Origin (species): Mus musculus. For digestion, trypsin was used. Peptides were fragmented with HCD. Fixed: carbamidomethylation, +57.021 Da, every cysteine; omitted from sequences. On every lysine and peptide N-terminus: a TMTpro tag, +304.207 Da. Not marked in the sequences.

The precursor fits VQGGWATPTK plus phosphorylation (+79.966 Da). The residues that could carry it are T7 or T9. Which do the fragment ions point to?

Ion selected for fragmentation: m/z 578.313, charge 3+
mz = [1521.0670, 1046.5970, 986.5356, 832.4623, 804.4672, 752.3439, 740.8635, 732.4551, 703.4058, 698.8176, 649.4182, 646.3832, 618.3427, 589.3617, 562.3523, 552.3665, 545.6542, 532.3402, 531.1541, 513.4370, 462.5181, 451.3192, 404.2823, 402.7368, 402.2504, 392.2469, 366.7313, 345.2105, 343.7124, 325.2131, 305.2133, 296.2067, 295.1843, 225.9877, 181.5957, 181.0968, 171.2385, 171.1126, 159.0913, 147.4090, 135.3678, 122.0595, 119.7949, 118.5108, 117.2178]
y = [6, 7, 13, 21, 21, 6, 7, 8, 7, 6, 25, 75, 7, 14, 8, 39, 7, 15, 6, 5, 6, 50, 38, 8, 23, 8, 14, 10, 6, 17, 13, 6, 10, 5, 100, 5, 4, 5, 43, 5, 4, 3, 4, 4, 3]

The modification resides on T7; written in full, VQGGWAT[+79.9663]PTK. The observation of y3++ at 325.2131, y2 at 552.3665 and y3 at 649.4182 is consistent with T7 and inconsistent with T9.

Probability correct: 0.99
What each peak is: 646.3832: b4; 451.3192: y1; 159.0913: W immonium; 552.3665: y2; 404.2823: b1; 649.4182: y3; 402.2504: y5-H3PO4++; 804.4672: a5; 832.4623: b5; 325.2131: y3++; 532.3402: b2; 366.7313: y4-H3PO4++; 589.3617: b3; 305.2133: whole tag; 986.5356: b7-H3PO4; 732.4551: y4-H3PO4; 1046.5970: y7-H3PO4; 545.6542: p-H3PO4+++